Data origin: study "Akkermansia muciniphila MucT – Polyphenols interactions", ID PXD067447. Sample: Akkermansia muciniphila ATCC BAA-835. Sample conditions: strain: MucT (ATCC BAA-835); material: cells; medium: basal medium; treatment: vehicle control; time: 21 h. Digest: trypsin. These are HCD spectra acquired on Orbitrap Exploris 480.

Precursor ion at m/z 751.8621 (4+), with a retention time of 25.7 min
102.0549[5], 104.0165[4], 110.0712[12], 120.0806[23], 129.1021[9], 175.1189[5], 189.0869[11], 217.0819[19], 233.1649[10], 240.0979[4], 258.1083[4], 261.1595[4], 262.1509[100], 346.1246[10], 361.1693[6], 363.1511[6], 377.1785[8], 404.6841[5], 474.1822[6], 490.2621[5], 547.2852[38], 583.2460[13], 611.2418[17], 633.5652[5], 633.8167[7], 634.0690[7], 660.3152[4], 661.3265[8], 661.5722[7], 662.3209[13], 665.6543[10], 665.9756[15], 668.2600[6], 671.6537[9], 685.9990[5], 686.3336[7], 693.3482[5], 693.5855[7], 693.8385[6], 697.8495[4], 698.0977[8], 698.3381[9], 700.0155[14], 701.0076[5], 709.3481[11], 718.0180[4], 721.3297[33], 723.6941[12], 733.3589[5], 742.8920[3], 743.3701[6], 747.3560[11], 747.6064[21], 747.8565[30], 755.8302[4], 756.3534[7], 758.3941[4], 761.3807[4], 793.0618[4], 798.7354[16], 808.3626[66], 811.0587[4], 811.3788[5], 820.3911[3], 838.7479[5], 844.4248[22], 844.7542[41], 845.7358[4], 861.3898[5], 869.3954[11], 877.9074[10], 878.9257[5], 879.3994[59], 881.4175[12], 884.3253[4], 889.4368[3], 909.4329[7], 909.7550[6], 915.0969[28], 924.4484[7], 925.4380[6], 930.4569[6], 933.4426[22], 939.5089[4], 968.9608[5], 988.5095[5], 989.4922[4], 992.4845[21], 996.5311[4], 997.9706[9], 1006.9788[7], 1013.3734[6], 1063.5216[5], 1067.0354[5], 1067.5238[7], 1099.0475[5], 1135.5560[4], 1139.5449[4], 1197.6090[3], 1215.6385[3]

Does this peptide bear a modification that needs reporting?
Yes. Mods: propionamide on C22.

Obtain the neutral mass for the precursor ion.
By the relation M = (m/z − 1.00728) × 4, M is 3003.419 Da.

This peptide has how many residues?
Number of residues: 27.

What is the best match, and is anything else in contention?
SEEQHGSEENGGIRINKFLASC[Propionamide]GIDSR (90%)

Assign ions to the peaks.
  102.0549 immonium E
  110.0712 immonium H
  120.0806 immonium F
  175.1189 y1
  189.0869 a2
  217.0819 b2
  233.1649 internal FL-CO
  240.0979 internal EQ-H2O
  258.1083 internal EQ
  261.1595 internal FL
  262.1509 y2
  346.1246 b3
  361.1693 y6 2+
  377.1785 y3
  404.6841 y7 2+
  474.1822 b4
  490.2621 y4
  547.2852 y5
  583.2460 a5
  611.2418 b5
  668.2600 b6
  671.6537 b18 3+
  709.3481 b19 3+
  721.3297 y6
  747.3560 precursor-H2O 4+
  747.6064 precursor-NH3 4+
  747.8565 precursor-NH3 4+ isotope
  755.8302 b14 2+
  798.7354 y22 3+
  808.3626 y7
  844.4248 y23 3+
  844.7542 y23 3+ isotope
  861.3898 y8-H2O
  869.3954 b16 2+
  879.3994 y8
  915.0969 b25 3+
  933.4426 b17 2+
  939.5089 y17 2+
  992.4845 y9
  996.5311 y18 2+
  997.9706 b18-H2O 2+
  1006.9788 b18 2+
  1013.3734 b9
  1063.5216 b19 2+
  1099.0475 b20 2+
  1139.5449 y10
  1197.6090 y22 2+

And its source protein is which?
Pseudouridine synthase (Amuc_0242, B2UMD6), residues 2 to 28.

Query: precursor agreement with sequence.
The computed m/z is 751.8599; the error is therefore +2.9 ppm.